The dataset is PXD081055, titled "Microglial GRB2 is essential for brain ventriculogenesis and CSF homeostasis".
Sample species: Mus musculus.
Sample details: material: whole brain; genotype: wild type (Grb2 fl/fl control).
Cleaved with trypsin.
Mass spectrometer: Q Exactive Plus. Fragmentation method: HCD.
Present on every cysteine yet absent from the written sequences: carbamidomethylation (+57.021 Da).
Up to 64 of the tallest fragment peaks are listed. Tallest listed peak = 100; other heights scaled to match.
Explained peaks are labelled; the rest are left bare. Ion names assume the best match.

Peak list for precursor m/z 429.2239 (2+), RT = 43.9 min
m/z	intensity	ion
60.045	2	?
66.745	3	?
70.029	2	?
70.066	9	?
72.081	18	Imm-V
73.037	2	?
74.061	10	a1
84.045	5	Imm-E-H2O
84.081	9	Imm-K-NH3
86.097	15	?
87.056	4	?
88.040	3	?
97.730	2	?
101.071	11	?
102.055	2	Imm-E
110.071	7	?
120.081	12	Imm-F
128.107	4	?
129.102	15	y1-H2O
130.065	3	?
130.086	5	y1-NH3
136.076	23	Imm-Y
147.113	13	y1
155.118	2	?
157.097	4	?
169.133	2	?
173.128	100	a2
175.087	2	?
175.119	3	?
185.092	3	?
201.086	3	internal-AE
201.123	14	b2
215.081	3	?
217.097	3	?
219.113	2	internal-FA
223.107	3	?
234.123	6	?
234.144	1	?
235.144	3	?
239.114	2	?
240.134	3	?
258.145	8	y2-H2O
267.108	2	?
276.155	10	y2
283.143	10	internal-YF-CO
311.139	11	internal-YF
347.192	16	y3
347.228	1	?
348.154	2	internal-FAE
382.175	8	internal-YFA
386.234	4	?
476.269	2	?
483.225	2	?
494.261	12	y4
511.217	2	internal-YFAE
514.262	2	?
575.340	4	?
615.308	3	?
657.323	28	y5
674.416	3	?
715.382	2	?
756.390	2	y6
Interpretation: TVYFAEK
Match confidence: 0.99
PTMs: none
Calculated monoisotopic mass: 856.4331 Da
Explained intensity: 72%
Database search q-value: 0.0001
Species: Mus musculus
Measured neutral mass: 856.433 Da